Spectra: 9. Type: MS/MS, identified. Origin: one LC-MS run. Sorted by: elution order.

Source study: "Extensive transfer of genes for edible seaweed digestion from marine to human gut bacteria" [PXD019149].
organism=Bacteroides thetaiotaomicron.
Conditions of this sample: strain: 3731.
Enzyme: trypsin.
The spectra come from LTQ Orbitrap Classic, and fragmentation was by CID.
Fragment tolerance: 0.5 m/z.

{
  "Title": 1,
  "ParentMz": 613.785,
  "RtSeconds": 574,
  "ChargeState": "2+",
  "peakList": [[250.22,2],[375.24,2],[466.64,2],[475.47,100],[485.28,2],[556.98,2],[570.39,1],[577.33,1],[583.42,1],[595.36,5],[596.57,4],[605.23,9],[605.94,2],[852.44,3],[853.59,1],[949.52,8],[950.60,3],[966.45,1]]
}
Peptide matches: {"NYPPGQHGNSR": 0.90}
Ion assignments: 250.22 (a(2)), 375.24 (b(3)), 475.47 (y(9)++), 556.98 (y(10)++), 852.44 (y(8)), 853.59 (y(8) isotope), 949.52 (y(9)), 950.60 (y(9) isotope)

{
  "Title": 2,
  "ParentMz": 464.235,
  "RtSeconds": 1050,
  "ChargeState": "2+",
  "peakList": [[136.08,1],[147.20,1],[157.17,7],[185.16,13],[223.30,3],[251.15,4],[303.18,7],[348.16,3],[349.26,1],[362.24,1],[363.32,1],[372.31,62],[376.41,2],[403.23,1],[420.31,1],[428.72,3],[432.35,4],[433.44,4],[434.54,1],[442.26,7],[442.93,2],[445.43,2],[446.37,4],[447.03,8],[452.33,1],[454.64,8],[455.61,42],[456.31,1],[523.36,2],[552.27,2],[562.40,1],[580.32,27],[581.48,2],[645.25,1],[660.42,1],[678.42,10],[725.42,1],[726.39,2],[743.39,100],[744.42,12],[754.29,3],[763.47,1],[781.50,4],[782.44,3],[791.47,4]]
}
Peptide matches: {"ALYGM[Oxidation]TQK": 0.99}
Ion assignments: 157.17 (a(2)), 185.16 (b(2)), 348.16 (b(3)), 372.31 (y(6)++), 428.72 (y(7)++), 455.61 (parent-H2O++), 552.27 (b(5)), 580.32 (y(5)), 581.48 (y(5) isotope), 726.39 (y(6)-NH3), 743.39 (y(6)), 744.42 (y(6) isotope), 781.50 (b(7))

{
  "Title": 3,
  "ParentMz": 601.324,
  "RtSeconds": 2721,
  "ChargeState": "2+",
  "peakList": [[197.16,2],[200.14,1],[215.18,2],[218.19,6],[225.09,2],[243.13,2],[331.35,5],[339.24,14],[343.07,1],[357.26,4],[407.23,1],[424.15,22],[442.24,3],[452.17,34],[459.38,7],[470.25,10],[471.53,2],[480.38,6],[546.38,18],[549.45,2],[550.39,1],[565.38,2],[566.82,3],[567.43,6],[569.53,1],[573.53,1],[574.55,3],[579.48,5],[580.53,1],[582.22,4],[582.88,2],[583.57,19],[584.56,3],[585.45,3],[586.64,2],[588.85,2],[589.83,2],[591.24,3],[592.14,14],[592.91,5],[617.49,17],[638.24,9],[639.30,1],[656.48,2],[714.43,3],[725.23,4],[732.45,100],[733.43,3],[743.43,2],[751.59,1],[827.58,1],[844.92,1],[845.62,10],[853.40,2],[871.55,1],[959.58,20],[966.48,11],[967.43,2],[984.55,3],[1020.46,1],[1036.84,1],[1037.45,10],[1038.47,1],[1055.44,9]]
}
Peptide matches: {"EINIDASQIAK": 0.99}
Ion assignments: 215.18 (a(2)), 218.19 (y(2)), 225.09 (b(2)-H2O), 243.13 (b(2)), 331.35 (y(3)), 339.24 (b(3)-H2O), 357.26 (b(3)), 452.17 (b(4)-H2O), 459.38 (y(4)), 470.25 (b(4)), 480.38 (y(9)++), 546.38 (y(5)), 567.43 (b(5)-H2O), 592.14 (parent-H2O++), 617.49 (y(6)), 638.24 (b(6)-H2O), 656.48 (b(6)), 714.43 (y(7)-H2O), 732.45 (y(7)), 733.43 (y(7) isotope), 743.43 (b(7)), 845.62 (y(8)), 959.58 (y(9)), 966.48 (b(9)-H2O), 967.43 (b(9)-H2O isotope), 984.55 (b(9)), 1037.45 (b(10)-H2O)

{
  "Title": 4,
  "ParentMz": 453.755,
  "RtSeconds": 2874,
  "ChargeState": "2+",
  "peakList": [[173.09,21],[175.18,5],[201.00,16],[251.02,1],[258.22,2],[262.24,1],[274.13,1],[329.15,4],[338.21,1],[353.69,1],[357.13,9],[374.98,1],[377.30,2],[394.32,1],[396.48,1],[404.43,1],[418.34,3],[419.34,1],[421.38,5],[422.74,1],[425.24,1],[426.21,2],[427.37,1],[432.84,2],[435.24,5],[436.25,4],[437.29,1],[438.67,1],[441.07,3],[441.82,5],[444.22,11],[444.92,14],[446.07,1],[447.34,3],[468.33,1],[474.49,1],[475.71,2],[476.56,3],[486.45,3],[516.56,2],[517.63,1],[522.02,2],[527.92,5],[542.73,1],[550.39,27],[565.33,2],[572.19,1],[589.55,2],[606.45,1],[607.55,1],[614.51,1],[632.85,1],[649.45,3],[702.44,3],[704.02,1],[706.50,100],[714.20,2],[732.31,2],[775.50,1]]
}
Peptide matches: {"SIGVEFVR": 0.99}
Ion assignments: 173.09 (a(2)), 175.18 (y(1)), 201.00 (b(2)), 258.22 (b(3)), 357.13 (b(4)), 421.38 (y(3)), 444.92 (parent-H2O++), 486.45 (b(5)), 550.39 (y(4)), 649.45 (y(5)), 706.50 (y(6))

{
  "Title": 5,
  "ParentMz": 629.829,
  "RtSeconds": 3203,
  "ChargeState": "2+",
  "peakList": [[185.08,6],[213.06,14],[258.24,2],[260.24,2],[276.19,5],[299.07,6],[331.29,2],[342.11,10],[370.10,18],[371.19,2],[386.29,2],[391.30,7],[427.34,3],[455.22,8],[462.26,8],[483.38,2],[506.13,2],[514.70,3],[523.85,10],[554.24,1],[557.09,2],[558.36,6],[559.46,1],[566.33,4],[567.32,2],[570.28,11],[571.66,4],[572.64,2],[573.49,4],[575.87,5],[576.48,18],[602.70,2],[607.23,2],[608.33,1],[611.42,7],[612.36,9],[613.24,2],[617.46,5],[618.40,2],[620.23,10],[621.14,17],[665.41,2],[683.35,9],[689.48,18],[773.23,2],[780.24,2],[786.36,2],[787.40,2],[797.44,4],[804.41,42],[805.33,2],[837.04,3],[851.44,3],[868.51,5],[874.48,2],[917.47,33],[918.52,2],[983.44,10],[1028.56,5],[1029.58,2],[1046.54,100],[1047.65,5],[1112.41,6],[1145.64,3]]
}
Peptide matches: {"IVELDLNADEK": 0.99}
Ion assignments: 185.08 (a(2)), 213.06 (b(2)), 258.24 (y(2)-H2O), 276.19 (y(2)), 342.11 (b(3)), 391.30 (y(3)), 427.34 (a(4)), 455.22 (b(4)), 462.26 (y(4)), 523.85 (y(9)++), 558.36 (y(5)-H2O), 559.46 (y(5)-H2O isotope), 570.28 (b(5)), 573.49 (y(10)++), 576.48 (y(5)), 621.14 (parent-H2O++), 683.35 (b(6)), 689.48 (y(6)), 797.44 (b(7)), 804.41 (y(7)), 805.33 (y(7) isotope), 851.44 (b(8)-NH3), 868.51 (b(8)), 917.47 (y(8)), 918.52 (y(8) isotope), 983.44 (b(9)), 1028.56 (y(9)-H2O), 1046.54 (y(9)), 1047.65 (y(9) isotope), 1112.41 (b(10)), 1145.64 (y(10))

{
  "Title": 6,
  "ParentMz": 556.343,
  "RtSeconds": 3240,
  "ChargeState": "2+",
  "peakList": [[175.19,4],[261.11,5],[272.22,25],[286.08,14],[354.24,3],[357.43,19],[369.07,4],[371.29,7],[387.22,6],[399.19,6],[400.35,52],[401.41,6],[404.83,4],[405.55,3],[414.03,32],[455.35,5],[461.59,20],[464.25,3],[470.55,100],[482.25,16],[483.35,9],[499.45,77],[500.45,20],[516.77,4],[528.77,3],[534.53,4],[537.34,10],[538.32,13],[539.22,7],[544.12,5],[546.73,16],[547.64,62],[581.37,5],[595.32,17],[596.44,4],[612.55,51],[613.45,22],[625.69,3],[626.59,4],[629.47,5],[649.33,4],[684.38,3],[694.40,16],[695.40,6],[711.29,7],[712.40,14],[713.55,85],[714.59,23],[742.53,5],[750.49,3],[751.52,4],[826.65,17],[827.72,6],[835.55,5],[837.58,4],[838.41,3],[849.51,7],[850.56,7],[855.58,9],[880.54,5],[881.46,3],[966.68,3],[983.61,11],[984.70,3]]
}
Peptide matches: {"GDILTLVKPR": 0.99}
Ion assignments: 175.19 (y(1)), 272.22 (y(2)), 286.08 (b(3)), 357.43 (y(6)++), 371.29 (a(4)), 399.19 (b(4)), 400.35 (y(3)), 401.41 (y(3) isotope), 414.03 (y(7)++), 461.59 (y(8)-H2O++), 470.55 (y(8)++), 482.25 (b(5)-H2O), 499.45 (y(4)), 500.45 (y(4) isotope), 547.64 (parent-H2O++), 612.55 (y(5)), 613.45 (b(6)), 694.40 (b(7)-H2O), 695.40 (b(7)-H2O isotope), 712.40 (b(7)), 713.55 (y(6)), 714.59 (y(6) isotope), 826.65 (y(7)), 827.72 (y(7) isotope)

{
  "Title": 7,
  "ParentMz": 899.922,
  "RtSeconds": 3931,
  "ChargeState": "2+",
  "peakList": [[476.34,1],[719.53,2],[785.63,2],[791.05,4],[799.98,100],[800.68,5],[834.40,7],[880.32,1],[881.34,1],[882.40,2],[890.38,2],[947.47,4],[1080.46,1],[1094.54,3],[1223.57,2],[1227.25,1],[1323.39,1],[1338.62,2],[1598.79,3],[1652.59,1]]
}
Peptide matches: {"SIPYDEFIDNESLEK": 0.99}
Ion assignments: 476.34 (y(4)), 719.53 (y(6)), 791.05 (y(13)-H2O++), 799.98 (y(13)++), 1080.46 (b(9)), 1094.54 (y(9)), 1223.57 (y(10)), 1338.62 (y(11)), 1598.79 (y(13))

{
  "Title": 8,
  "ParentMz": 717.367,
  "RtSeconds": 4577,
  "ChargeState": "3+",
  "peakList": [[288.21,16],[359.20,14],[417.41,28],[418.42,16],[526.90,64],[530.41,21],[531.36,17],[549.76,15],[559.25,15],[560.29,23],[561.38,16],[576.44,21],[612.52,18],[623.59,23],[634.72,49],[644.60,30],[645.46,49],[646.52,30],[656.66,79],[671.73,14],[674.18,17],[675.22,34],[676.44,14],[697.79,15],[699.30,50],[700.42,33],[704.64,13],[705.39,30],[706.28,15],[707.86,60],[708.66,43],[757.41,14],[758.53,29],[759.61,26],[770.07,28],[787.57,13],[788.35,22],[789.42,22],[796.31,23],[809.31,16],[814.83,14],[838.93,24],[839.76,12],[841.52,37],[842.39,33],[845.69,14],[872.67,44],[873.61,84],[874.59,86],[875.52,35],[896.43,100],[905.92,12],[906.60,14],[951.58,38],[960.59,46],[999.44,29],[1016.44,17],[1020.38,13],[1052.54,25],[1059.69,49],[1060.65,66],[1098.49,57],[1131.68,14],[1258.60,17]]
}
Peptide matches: {"VMPYFDFVVPTELPGVDPK": 0.90}
Ion assignments: 359.20 (y(3)), 526.90 (y(10)++), 549.76 (b(9)++), 576.44 (y(11)++), 612.52 (y(6)), 699.30 (y(13)++), 770.07 (b(13)++), 896.43 (b(16)++), 960.59 (y(17)++), 999.44 (b(8)), 1052.54 (y(10)), 1098.49 (b(9))

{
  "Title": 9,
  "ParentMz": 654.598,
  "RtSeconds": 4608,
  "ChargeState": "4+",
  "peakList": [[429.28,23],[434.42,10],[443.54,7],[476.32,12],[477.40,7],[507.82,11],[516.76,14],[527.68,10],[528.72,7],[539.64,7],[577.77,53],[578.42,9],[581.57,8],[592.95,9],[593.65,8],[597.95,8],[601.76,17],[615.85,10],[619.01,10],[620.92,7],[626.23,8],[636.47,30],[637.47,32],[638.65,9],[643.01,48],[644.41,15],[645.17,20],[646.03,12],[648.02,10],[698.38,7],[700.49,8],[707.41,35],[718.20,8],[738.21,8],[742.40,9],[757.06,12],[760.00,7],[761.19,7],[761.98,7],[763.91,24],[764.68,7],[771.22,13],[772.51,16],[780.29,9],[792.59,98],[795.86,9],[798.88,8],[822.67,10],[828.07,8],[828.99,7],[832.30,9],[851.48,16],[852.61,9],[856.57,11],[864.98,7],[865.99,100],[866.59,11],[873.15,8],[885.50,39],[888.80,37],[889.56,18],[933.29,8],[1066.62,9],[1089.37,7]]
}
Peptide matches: {"KVTLNESIFGIEPNDHAIYLDVK": 0.90}
Ion assignments: 443.54 (b(8)++), 577.77 (y(15)+++), 601.76 (b(11)++), 637.47 (y(5)), 638.65 (y(5) isotope), 643.01 (y(11)++), 698.38 (y(12)-H2O++), 707.41 (y(12)++), 772.51 (b(7)), 792.59 (y(14)++), 865.99 (y(15)++), 885.50 (b(8))